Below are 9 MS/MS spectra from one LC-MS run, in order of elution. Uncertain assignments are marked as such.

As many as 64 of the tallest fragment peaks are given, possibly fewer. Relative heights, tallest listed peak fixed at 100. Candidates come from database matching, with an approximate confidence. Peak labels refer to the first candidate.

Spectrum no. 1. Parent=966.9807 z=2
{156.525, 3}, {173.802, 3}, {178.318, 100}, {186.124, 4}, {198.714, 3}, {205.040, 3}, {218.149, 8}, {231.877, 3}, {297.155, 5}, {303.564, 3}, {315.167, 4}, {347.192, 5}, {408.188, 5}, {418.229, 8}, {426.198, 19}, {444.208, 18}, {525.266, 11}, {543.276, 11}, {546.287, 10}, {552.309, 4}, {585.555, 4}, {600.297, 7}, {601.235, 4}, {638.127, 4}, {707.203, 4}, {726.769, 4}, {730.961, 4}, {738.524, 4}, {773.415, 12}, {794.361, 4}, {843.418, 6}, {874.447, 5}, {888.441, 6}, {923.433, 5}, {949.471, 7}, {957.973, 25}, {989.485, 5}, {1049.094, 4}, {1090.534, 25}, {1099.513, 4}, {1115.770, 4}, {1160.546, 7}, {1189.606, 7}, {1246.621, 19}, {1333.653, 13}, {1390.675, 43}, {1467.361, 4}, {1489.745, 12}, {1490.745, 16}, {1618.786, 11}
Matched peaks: int. GK at 186.12 | y2 at 218.15 | b3-H2O at 297.16 | b3 at 315.17 | y3 at 347.19 | y4 at 418.23 | b4-H2O at 426.20 | b4 at 444.21 | b5-H2O at 525.27 | b5 at 543.28 | y5 at 546.29 | b6 at 600.30 | y7 at 773.42 | b9 at 843.42 | y8 at 888.44 | precursor-H2O(2+) at 957.97 | y9 at 989.49 | y10 at 1090.53 | b12 at 1160.55 | y11 at 1189.61 | y12 at 1246.62 | y13 at 1333.65 | y14 at 1390.68 | y15 at 1489.75 | y15 iso1 at 1490.75 | y16 at 1618.79
Candidates:
#1 EGKQ(+0.98)VGSGVTTDQVQAEAK: 99%

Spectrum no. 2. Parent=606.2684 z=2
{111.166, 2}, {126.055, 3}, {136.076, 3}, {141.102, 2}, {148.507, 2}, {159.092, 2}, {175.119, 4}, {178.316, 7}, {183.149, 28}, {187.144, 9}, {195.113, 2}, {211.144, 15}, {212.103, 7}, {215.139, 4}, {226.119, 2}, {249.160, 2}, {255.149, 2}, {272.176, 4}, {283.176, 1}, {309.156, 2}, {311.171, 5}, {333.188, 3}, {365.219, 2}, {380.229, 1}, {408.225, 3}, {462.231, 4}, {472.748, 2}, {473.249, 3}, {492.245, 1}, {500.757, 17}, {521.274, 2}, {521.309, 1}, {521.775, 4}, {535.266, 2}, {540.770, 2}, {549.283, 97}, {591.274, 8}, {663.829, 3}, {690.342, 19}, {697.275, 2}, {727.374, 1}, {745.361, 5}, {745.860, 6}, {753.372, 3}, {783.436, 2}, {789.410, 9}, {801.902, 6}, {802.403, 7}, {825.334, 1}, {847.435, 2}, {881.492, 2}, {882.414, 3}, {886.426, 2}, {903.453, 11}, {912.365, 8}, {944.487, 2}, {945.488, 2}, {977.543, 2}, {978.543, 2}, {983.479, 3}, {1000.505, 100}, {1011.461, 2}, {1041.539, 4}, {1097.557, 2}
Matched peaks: imm W at 159.09 | y1 at 175.12 | a2 at 272.18 | y6 at 697.28 | y7 at 825.33 | y8 at 912.37
Candidates:
#1 WLSQMSC(+57.02)SGR: 60%

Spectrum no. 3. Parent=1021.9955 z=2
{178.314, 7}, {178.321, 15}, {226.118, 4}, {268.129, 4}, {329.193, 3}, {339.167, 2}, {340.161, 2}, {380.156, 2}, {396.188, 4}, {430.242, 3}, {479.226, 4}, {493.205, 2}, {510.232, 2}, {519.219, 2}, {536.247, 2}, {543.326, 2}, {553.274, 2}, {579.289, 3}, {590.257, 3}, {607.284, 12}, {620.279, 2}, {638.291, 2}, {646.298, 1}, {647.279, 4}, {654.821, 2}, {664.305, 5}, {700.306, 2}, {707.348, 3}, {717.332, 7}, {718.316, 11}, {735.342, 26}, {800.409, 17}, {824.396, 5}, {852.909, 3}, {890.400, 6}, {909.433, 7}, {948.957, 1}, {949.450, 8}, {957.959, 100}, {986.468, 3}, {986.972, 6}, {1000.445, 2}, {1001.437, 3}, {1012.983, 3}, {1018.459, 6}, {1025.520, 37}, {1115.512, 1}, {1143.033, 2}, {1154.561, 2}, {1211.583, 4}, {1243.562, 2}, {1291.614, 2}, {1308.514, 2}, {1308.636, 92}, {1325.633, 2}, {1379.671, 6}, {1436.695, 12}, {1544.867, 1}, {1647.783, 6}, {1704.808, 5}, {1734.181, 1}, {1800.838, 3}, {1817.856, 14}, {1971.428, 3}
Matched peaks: b3 at 226.12 | int. GPP(+15.99) at 268.13 | y3 at 329.19 | b4 at 339.17 | int. PNGA at 340.16 | b5 at 396.19 | y4 at 430.24 | int. PP(+15.99)GPN at 479.23 | int. P(+15.99)GPNGA at 510.23 | int. PP(+15.99)GPNG at 536.25 | y5 at 543.33 | a7 at 579.29 | b7-NH3 at 590.26 | b7 at 607.28 | b8-H2O at 646.30 | b8-NH3 at 647.28 | y12(2+) at 654.82 | b8 at 664.31 | a9 at 707.35 | b9-H2O at 717.33 | b9-NH3 at 718.32 | b9 at 735.34 | y7 at 800.41 | y16(2+) at 824.40 | y17(2+) at 852.91 | y18(2+) at 909.43 | y19-H2O(2+) at 948.96 | y19-NH3(2+) at 949.45 | y19(2+) at 957.96 | y20(2+) at 986.47 | y20(2+) iso1 at 986.97 | b12-H2O at 1000.45 | b12-NH3 at 1001.44 | precursor-H2O(2+) at 1012.98 | b12 at 1018.46 | y9 at 1025.52 | b13 at 1115.51 | y10 at 1154.56 | y11 at 1211.58 | b14 at 1243.56 | y12-NH3 at 1291.61 | y12 at 1308.64 | y13 at 1379.67 | y14 at 1436.70 | y16 at 1647.78 | y17 at 1704.81 | y18-NH3 at 1800.84 | y18 at 1817.86
Candidates:
#1 AGPP(+15.99)GPNGAPGEPQPC(+57.02)LTGPR: 90%

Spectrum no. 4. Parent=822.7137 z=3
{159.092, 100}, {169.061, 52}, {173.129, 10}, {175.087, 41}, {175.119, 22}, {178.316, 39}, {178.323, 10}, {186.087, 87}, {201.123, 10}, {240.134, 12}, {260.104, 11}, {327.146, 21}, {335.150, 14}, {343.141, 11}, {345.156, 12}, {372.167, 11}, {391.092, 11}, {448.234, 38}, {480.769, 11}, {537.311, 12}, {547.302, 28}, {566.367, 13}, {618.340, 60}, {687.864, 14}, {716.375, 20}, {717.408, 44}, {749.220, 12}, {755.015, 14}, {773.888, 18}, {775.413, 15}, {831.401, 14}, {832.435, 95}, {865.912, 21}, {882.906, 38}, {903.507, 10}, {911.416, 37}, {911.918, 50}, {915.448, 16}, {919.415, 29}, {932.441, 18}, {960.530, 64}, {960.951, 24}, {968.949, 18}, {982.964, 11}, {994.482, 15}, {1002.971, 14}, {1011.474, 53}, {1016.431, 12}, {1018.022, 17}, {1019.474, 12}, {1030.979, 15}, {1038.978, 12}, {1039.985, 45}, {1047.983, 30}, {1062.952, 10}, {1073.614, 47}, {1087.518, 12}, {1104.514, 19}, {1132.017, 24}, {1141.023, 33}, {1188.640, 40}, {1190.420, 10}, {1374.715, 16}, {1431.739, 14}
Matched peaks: imm W at 159.09 | b2-NH3 at 169.06 | y2(2+) at 175.09 | y1 at 175.12 | b2 at 186.09 | int. WGT-H2O at 327.15 | int. WGT at 345.16 | b3 at 372.17 | y3 at 448.23 | y4 at 547.30 | y15(2+) at 919.42 | y16(2+) at 968.95 | y17(2+) at 1019.47 | y18-H2O(2+) at 1038.98 | y18(2+) at 1047.98 | y19-H2O(2+) at 1132.02 | y19(2+) at 1141.02
Candidates:
#1 GQWGTVC(+57.02)DNLWDLTDASVVC(+71.04)R: 40%

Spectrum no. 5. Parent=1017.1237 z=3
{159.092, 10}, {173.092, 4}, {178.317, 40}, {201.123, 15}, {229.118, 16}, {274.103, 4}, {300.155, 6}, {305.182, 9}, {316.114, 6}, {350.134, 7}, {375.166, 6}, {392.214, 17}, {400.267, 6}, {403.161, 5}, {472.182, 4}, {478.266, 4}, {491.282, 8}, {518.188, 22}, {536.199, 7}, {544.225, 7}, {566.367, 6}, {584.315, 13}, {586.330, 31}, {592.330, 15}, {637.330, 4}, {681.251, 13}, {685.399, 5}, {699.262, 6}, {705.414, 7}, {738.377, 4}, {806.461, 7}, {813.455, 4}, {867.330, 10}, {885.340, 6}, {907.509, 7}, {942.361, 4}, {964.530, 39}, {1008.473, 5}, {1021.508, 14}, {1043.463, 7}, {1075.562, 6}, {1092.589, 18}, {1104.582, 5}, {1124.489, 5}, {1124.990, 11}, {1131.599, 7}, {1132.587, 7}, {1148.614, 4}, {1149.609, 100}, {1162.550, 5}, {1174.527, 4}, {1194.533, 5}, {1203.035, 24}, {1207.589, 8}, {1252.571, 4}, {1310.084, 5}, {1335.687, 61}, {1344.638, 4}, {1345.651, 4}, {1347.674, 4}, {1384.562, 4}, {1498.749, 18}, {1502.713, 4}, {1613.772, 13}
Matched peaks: y4-NH3(2+) at 173.09 | a2 at 201.12 | b2 at 229.12 | b3 at 300.16 | y3 at 305.18 | b5 at 544.23 | y17(2+) at 1043.46 | y18(2+) at 1124.99 | y19(2+) at 1174.53 | y20-NH3(2+) at 1194.53 | y20(2+) at 1203.04 | y21(2+) at 1252.57 | y22(2+) at 1310.08 | y14-H2O at 1613.77
Candidates:
#1 VEAEDVGVYYC(+57.02)MQQREYPYTFGGGTK with an M+2 precursor: 90%

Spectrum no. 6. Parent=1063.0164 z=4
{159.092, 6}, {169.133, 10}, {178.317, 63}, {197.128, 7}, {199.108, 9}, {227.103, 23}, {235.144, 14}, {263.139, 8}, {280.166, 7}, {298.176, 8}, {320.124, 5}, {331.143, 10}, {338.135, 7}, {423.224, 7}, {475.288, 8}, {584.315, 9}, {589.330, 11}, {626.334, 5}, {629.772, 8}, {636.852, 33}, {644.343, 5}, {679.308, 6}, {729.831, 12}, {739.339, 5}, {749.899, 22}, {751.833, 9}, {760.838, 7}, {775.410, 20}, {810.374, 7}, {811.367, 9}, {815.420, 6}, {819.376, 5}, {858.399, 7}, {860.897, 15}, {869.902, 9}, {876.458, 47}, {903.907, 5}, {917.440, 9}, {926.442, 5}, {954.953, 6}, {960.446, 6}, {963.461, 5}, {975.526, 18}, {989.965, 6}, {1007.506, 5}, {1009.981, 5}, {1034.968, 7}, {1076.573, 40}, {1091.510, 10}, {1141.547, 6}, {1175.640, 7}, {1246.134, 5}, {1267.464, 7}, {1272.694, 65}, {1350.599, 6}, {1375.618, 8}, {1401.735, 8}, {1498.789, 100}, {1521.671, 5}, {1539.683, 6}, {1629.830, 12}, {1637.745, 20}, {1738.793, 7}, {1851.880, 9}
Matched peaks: nothing assigned
Candidates: not identified

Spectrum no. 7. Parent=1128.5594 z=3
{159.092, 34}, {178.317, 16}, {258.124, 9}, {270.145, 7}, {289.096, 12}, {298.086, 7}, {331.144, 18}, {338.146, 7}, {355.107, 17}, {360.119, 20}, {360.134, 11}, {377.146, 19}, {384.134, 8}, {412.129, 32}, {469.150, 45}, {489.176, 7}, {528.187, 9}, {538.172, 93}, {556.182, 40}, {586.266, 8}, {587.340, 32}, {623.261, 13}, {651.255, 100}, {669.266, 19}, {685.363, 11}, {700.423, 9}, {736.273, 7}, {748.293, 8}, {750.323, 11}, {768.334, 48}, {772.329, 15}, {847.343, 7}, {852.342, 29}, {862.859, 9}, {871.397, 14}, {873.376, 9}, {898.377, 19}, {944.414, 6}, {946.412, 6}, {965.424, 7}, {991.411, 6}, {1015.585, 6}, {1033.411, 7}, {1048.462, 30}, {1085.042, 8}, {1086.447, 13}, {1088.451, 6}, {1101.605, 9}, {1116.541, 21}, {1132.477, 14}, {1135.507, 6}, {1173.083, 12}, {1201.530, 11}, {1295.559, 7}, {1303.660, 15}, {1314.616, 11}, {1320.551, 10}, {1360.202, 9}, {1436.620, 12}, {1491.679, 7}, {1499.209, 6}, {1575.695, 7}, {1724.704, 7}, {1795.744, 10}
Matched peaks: y5 at 587.34 | y6 at 700.42 | y9 at 1015.59 | y19(2+) at 1116.54 | y20(2+) at 1173.08
Candidates:
#1 YTGN(+0.98)ASALFILPDQDKM(+15.99)EEVEAMLLPETLK: 55%

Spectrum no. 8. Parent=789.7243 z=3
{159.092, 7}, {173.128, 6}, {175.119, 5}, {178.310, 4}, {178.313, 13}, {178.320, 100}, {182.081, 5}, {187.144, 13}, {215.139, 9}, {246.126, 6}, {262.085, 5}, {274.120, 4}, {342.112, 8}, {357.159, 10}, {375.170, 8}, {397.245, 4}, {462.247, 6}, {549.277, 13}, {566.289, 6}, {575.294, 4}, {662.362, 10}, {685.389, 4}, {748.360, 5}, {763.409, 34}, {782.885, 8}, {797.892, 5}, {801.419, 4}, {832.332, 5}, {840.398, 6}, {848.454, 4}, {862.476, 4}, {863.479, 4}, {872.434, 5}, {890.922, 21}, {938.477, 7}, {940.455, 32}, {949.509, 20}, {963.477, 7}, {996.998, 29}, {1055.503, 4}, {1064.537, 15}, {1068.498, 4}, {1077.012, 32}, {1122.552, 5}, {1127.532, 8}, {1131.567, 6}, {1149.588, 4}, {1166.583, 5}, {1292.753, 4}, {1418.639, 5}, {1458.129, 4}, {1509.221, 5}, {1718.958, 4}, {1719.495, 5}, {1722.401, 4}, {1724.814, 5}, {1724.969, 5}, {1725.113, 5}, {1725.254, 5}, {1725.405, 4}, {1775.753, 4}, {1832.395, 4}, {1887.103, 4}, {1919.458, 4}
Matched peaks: nothing assigned
Candidates: unidentified

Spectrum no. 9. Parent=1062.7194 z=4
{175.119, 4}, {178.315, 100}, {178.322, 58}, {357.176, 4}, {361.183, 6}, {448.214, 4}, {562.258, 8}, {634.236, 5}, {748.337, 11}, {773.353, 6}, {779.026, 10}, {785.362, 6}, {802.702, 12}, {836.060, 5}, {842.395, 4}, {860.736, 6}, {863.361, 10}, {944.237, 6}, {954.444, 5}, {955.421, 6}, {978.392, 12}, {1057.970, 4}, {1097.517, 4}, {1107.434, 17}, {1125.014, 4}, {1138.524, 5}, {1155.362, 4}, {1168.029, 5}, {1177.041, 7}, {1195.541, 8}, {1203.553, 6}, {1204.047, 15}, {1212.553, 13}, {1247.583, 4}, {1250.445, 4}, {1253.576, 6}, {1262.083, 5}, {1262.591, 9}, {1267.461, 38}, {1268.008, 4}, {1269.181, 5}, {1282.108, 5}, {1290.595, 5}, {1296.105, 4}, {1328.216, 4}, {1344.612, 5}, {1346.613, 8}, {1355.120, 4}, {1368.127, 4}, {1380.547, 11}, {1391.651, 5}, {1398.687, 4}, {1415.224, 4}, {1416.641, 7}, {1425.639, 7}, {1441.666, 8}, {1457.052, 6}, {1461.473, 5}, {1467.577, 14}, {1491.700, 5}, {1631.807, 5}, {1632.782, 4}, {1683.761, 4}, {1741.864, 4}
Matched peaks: y1 at 175.12 | int. GEAV at 357.18 | y3 at 361.18 | y4 at 448.21 | y5 at 562.26 | y10(2+) at 634.24 | y6 at 748.34 | y7 at 863.36 | y8 at 978.39 | precursor-NH3(4+) at 1057.97 | y9 at 1107.43 | b22-NH3(2+) at 1168.03 | b23-NH3(2+) at 1203.55 | b23-NH3(2+) iso1 at 1204.05 | y10-NH3 at 1250.45 | y10 at 1267.46 | y11 at 1380.55 | y12 at 1467.58
Candidates:
#1 QN(+0.98)GEAVKTHTNISESHPNATFSAVGEASIC(+57.02)EDDWNSGER with an M+2 precursor: 65%
#2 QNGEAVKTHTNISESHPN(+0.98)ATFSAVGEASIC(+57.02)EDDWNSGER with an M+2 precursor: 10%
#3 QNGEAVKTHTN(+0.98)ISESHPNATFSAVGEASIC(+57.02)EDDWNSGER with an M+2 precursor: 10%
#4 Q(+0.98)NGEAVKTHTNISESHPNATFSAVGEASIC(+57.02)EDDWNSGER with an M+2 precursor: 5%

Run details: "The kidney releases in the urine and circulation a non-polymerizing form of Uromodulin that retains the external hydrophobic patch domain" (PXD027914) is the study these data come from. Sample organism: Homo sapiens. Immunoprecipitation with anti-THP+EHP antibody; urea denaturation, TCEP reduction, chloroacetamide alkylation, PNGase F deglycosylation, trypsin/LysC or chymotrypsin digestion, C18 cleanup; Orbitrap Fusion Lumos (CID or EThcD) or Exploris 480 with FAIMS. Recorded for this sample: method: Orbitrap Fusion Lumos, trypsin digest, EThcD. The proteins underwent trypsin digestion. MS/MS fragmentation: HCD.